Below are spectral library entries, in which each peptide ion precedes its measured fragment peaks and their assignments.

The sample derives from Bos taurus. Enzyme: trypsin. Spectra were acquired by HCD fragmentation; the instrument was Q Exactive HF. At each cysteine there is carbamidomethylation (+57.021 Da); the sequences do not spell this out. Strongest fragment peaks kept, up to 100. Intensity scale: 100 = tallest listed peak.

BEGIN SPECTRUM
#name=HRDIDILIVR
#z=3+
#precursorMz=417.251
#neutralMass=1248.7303
143.117	57
159.113	57
175.069	21
175.120	92 <y1>
182.537	22
185.129	21
199.182	32
203.065	57
217.613	88
217.640	60
235.108	46
261.160	24
274.187	46 <y2>
288.156	23
304.108	58
316.150	39
319.155	47 <b5++>
387.271	75 <y3>
401.280	30
500.353	77 <y4>
516.320	31
572.345	24
603.330	23
613.438	28 <y5>
637.307	100 <b5>
750.379	24 <b6>
END SPECTRUM
Reliability: 99%

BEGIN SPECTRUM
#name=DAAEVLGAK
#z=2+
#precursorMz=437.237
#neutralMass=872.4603
142.122	20
147.113	43 <y1>
155.081	16
159.076	52 <a2>
159.090	16
175.119	41
186.123	23
187.071	35 <b2>
187.143	49
189.422	13
197.128	22
201.087	18
201.123	19 <y2-NH3>
207.112	23
214.113	13
215.138	29
216.097	17
217.382	100
235.118	12
241.082	17
243.133	15
244.166	17 <y5++>
249.160	21
275.171	26 <y3>
304.118	43
339.508	13
388.255	22 <y4>
399.217	17
444.292	42
487.323	26 <y5>
564.117	13
616.363	15 <y6>
630.383	13
657.405	17
658.407	84
687.402	40 <y7>
748.334	23
759.448	42
907.466	14
END SPECTRUM
Reliability: 99%